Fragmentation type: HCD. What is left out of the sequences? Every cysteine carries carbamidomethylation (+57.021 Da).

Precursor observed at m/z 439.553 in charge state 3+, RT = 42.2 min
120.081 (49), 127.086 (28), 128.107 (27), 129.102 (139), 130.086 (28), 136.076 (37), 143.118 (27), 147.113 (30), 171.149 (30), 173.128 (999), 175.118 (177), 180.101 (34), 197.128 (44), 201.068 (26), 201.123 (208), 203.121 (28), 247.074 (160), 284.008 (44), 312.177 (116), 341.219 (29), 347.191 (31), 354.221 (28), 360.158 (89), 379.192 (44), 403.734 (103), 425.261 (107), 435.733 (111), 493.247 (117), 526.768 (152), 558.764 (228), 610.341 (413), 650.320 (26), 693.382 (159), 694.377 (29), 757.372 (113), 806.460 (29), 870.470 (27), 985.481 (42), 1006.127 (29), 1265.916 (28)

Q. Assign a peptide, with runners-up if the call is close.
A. {"TVMDLM[Oxidation]GQLHR": "99%"}

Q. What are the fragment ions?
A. a2+ 173.13; y1+ 175.12; b2+ 201.12; int(MD) 247.07; y2+ 312.18; y6-CH4SO++ 347.19; int(MDL) 360.16; y6++ 379.19; y7-CH4SO++ 403.73; y3+ 425.26; y7++ 435.73; y8++ 493.25; y9-CH4SO++ 526.77; y9++ 558.76; y5+ 610.34; y6-CH4SO+ 693.38; y6+ 757.37; y7-CH4SO+ 806.46; y8+ 985.48

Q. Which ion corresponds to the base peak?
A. m/z 173.128: a2+, the first 2 residues (TV), charge 1+, minus CO.